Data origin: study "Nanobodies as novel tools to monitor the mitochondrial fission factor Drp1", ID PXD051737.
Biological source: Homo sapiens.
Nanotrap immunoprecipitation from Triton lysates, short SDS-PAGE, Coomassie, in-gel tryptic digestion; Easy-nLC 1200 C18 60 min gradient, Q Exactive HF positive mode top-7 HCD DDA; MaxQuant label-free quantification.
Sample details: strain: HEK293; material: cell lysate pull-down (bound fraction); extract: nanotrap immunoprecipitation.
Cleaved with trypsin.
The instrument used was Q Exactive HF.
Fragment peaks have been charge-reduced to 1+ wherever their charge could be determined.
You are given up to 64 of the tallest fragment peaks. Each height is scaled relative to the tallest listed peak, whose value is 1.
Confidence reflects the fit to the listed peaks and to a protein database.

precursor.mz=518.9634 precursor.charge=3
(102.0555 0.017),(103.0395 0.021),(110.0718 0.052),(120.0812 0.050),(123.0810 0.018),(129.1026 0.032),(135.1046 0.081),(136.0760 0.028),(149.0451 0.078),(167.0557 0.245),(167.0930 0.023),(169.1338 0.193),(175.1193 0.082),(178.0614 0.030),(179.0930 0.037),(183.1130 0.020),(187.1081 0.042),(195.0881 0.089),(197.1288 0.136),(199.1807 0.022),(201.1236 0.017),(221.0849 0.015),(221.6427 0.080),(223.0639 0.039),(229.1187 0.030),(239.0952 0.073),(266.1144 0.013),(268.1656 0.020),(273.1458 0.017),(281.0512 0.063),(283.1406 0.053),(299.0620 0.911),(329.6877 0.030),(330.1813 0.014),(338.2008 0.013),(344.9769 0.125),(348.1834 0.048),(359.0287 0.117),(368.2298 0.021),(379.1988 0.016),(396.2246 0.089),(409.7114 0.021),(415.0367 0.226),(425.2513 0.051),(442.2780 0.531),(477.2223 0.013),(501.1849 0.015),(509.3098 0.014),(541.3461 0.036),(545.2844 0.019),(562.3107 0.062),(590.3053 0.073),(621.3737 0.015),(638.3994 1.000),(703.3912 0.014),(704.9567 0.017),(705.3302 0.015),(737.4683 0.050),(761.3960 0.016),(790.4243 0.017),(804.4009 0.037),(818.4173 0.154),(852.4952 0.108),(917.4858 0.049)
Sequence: not identified
Measured neutral mass: 1553.868 Da